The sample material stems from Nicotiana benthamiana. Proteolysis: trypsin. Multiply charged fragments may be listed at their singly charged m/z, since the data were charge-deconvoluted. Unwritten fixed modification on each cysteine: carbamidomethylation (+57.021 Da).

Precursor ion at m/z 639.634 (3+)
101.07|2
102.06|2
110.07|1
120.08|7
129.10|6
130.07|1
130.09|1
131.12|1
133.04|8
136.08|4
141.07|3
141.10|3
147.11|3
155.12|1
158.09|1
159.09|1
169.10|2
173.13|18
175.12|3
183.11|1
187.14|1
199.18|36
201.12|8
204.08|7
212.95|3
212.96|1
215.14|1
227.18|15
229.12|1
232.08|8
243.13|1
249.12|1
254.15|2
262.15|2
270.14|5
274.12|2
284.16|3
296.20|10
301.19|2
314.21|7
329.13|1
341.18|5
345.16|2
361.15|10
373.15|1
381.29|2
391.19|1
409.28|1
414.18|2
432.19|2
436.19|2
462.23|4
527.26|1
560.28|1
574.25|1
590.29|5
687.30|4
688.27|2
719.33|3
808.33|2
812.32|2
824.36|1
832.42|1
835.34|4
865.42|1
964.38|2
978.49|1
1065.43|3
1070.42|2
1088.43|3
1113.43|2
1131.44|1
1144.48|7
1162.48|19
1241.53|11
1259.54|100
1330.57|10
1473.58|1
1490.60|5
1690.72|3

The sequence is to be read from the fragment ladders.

The uncharged mass of the precursor at m/z 639.634 (3+) is 1915.880 Da.

y-ion ladder, read starting at the C-terminus, from H2O plus a proton (19.018):
y1 147.11: +128.09 = K
y3 436.19: +289.08 = tentatively C(+57.02) + E, order unknown
y5 688.27: +252.08 = tentatively D + H, order unknown
y6 835.34: +147.07 = F
y7 964.38: +129.04 = E
y8 1065.43: +101.05 = T
y9 1162.48: +97.05 = P
y10 1259.54: +97.06 = P
y11 1330.57: +71.03 = A
y12 1490.60: +160.03 = C(+57.02)
y14 1690.72: +200.12 = tentatively L/I + S, or T + V, order unknown
Gap from the last y ion to MH+: 226.17 = perhaps L/I + L/I

We read the b series from the N-terminus, starting from a proton (1.007):
b2 227.18: +226.17 = perhaps L/I + L/I
b3 314.21: +87.03 = S

Across the two ladders, b 314.21 to the complement of y 1490.60: 113.08 = L/I

Putting the steps together: {226.17}SLCAPPTEF{252.08}{289.08}K. This is not a full sequence. Any L could be I.

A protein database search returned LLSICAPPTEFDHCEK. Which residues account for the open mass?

226.17 = LL (calculated 226.168)
252.08 = DH (calculated 252.086)
289.08 = C[Carbamidomethyl]E (calculated 289.073)
The whole peptide comes to 1915.881 Da, against 1915.880 measured.

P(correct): 99%
Annotation:
147.11: y1
436.19: y3
688.27: y5
835.34: y6
964.38: y7
1065.43: y8
1162.48: y9
1259.54: y10
1330.57: y11
1490.60: y12
1690.72: y14
227.18: b2
314.21: b3
129.10: y1-H2O
130.09: y1-NH3
1144.48: y9-H2O
1241.53: y10-H2O
1473.58: y12-NH3
296.20: b3-H2O
409.28: b4-H2O
199.18: a2
141.10: internal AP-CO
169.10: internal AP
173.13: internal LS-CO
183.11: internal LS-H2O
201.12: internal LS
204.08: internal CA-CO
232.08: internal CA
274.12: internal IC
329.13: internal CAP
345.16: internal ICA
361.15: internal SIC
432.19: internal SICA
687.30: internal PPTEFD
102.06: immonium E
110.07: immonium H
120.08: immonium F
133.04: immonium C(cam)